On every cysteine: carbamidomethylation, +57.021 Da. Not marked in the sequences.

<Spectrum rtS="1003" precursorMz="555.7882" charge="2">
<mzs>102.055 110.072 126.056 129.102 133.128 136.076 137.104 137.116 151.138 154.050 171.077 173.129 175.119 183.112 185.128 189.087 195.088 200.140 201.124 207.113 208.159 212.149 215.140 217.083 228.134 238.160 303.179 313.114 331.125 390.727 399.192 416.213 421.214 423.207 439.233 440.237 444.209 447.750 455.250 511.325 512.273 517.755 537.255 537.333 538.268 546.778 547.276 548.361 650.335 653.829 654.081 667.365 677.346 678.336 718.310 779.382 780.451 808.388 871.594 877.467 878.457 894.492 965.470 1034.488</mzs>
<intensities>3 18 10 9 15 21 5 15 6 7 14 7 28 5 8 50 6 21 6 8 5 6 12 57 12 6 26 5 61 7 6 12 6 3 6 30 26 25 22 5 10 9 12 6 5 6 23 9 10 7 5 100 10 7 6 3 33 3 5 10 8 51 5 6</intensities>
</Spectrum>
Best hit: SENLINHQR, 0.99
Modifications: none | Chemical formula: C45H75N17O16 | Calculated mass: 1109.5578 Da | Mass error: +3.7 ppm | Explained intensity: 68% | Observed mass: 1109.562 Da
Annotated peaks: y5 (667.365) | b3 (331.125) | b2 (217.083) | y7 (894.492) | a2 (189.087) | y6 (780.451) | y3 (440.237) | y1 (175.119) | b4 (444.209) | y2 (303.179) | y7 2+ (447.750) | p-NH3 2+ (547.276) | internal-NL-CO (200.140) | Imm-H (110.072) | internal-NL (228.134) | a4 (416.213) | y4-NH3 (537.255) | y8 2+ (512.273) | y7-NH3 (877.467) | y5-NH3 (650.335) | y6 2+ (390.727) | y7-NH3 2+ (439.233) | p-H2O 2+ (546.778) | b3-H2O (313.114) | y3-NH3 (423.207) | Imm-E (102.055)

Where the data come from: The sample was obtained from Homo sapiens. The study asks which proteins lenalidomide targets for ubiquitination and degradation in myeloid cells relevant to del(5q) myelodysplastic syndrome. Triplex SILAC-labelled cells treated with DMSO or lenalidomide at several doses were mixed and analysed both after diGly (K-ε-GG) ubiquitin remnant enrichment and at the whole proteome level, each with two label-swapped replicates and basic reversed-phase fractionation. Conditions of this sample: extract: whole proteome; method: triplex SILAC (light/medium/heavy), basic reversed-phase fractionation, Q Exactive; silac mix: light DMSO, medium lenalidomide 1 uM, heavy lenalidomide 10 uM; fraction: 12. The peptides result from digestion with trypsin. Method used for fragmentation: HCD.